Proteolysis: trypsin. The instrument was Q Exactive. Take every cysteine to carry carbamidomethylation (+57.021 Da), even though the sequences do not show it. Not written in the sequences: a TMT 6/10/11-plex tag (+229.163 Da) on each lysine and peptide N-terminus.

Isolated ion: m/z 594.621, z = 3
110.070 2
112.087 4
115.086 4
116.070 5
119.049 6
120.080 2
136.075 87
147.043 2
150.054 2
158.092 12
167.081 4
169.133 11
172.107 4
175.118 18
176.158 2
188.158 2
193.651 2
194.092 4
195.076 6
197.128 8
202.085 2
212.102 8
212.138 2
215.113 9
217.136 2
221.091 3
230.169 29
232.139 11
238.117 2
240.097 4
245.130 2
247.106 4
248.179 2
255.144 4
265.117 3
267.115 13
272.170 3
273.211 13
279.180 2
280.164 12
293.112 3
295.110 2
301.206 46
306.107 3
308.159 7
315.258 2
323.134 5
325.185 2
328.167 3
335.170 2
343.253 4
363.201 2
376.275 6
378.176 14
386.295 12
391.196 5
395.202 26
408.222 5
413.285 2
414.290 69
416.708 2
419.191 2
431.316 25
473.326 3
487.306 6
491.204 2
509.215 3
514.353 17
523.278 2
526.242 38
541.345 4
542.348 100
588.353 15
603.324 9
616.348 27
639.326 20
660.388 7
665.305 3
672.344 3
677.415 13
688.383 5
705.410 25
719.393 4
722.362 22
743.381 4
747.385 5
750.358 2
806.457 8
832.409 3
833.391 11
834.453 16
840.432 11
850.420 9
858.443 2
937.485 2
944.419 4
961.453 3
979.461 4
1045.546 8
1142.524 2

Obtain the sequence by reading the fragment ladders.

Taking the precursor at m/z 594.621 with its charge of 3+, we get a neutral mass of 1780.841 Da.

For the y series, read from the C-terminus and start from water plus a proton (19.018):
y1 175.118: +156.100 = R
y2 232.139: +57.021 = G
y3 395.202: +163.063 = Y
y4 526.242: +131.040 = M
y5 639.326: +113.084 = L/I
MH+ - last y ion: 1142.52 = an open gap

For the b series, read from the N-terminus and start from a proton (1.007):
b1 301.206: +300.199 = A with the terminal +229.16
b2 414.290: +113.084 = L/I
b3 542.348: +128.058 = Q
b4 705.410: +163.062 = Y
b5 834.453: +129.043 = E

From b 834.453, y 639.326 and the neutral mass: 309.08 = an open gap

Sequence with mass gaps: ALQYE[gap 309.08]LMYGR. Read L as L or I.

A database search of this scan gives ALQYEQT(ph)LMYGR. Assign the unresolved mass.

309.08 = QT(ph) (calculated 309.073)
Whole peptide: calculated 1780.842 Da, measured 1780.841.

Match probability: 99%
Identified fragments: immonium R-NH3 at 112.087; immonium Y at 136.075; y1-NH3 at 158.092; y1 at 175.118; y2-NH3 at 215.113; int LM-CO at 217.136; int YG at 221.091; cleaved tag at 230.169; y2 at 232.139; int LM at 245.130; int YE-CO at 265.117; int MY-CO at 267.115; a1 at 273.211; int YE at 293.112; int MY at 295.110; b1 at 301.206; y3-NH3 at 378.176; a2 at 386.295; y3 at 395.202; b2 at 414.290; y4-NH3 at 509.215; a3 at 514.353; y4 at 526.242; b3 at 542.348; y5 at 639.326; a4 at 677.415; b4-NH3 at 688.383; b4 at 705.410; y6-H3PO4 at 722.362; a5 at 806.457; b5 at 834.453; y7-H3PO4 at 850.420; y8-H3PO4 at 979.461; b7-H3PO4 at 1045.546; y9-H3PO4 at 1142.524